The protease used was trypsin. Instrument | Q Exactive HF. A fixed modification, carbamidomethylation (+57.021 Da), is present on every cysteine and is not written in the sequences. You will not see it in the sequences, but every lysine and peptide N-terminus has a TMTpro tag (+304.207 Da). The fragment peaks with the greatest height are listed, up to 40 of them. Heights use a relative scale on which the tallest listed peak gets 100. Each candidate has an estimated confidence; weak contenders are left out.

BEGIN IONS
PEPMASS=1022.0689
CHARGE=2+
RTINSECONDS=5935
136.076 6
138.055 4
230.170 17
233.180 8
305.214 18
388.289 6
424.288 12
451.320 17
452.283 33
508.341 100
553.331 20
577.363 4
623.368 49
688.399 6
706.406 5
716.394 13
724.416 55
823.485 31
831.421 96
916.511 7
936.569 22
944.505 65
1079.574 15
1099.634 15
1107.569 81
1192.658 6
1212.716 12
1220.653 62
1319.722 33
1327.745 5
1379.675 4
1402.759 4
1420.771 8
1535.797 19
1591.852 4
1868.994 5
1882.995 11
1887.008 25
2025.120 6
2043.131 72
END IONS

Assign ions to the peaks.
136.076 [immonium Y] | 305.214 [tag ion] | 424.288 [a1] | 451.320 [y1] | 452.283 [b1] | 508.341 [y2] | 553.331 [b2] | 623.368 [y3] | 688.399 [a3] | 706.406 [y4-H2O] | 716.394 [b3] | 724.416 [y4] | 823.485 [y5] | 831.421 [b4] | 916.511 [a5] | 936.569 [y6] | 944.505 [b5] | 1079.574 [a6] | 1099.634 [y7] | 1107.569 [b6] | 1192.658 [a7] | 1212.716 [y8] | 1220.653 [b7] | 1319.722 [b8] | 1327.745 [y9] | 1402.759 [b9-H2O] | 1420.771 [b9] | 1535.797 [b10] | 1591.852 [y11] | 2043.131 [prec]

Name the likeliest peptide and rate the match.
* FTYDLYLVTN(+0.98)GK (prob. 0.99)

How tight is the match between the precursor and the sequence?
Expected m/z 1022.0683; deviation +0.5 ppm.

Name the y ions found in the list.
y1, y2, y3, y4, y5, y6, y7, y8, y9 and y11.